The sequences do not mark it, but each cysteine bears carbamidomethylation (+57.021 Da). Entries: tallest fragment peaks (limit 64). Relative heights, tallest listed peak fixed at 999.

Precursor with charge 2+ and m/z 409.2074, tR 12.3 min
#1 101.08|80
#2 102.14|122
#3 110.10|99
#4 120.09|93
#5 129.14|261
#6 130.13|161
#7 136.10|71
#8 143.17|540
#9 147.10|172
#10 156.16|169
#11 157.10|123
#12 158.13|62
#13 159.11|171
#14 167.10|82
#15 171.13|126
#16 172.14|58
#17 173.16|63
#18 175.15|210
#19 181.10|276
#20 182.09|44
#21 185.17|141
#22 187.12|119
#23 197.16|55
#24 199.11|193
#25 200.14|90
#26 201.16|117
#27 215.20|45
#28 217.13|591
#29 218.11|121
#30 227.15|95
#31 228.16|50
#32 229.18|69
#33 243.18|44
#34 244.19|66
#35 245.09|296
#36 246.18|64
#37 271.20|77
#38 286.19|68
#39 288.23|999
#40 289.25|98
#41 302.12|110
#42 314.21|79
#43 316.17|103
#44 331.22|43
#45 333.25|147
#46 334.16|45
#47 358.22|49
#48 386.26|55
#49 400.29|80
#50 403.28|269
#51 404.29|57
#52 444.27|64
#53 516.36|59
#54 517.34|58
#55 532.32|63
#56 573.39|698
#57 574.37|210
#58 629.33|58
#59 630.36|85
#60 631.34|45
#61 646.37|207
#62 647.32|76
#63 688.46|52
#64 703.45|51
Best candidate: DEGIDIR (firm, 99%)
Mods: none
Precursor error: +3.1 ppm
Share of listed intensity explained: 42%
Bonds covered: 5 of 6
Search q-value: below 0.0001
Protein: Oligoendopeptidase, pepF/M3 family (Nmar_1177, A9A5R8)
Location: 237-243
Protein's organism: Nitrosopumilus maritimus
Assigned peaks: 175.15: y1+, 217.13: a2+, 227.15: b2-H2O+, 245.09: b2+, 271.20: y2-NH3+, 288.23: y2+, 302.12: b3+, 386.26: y3-NH3+, 400.29: parent-H2O++, 403.28: y3+, 404.29: y3+ isotope, 516.36: y4+, 573.39: y5+, 574.37: y5+ isotope

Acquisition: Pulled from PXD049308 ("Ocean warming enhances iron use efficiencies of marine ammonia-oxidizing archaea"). Sampled organism(s): Nitrosopumilus maritimus SCM1. Experimental condition: strain: SCM1; material: whole cells; medium: trace metal clean medium with 1 mM ammonia. The proteins underwent trypsin digestion. Which instrument? Orbitrap Fusion. Fragment masses are of low resolution, good to about 0.5 m/z.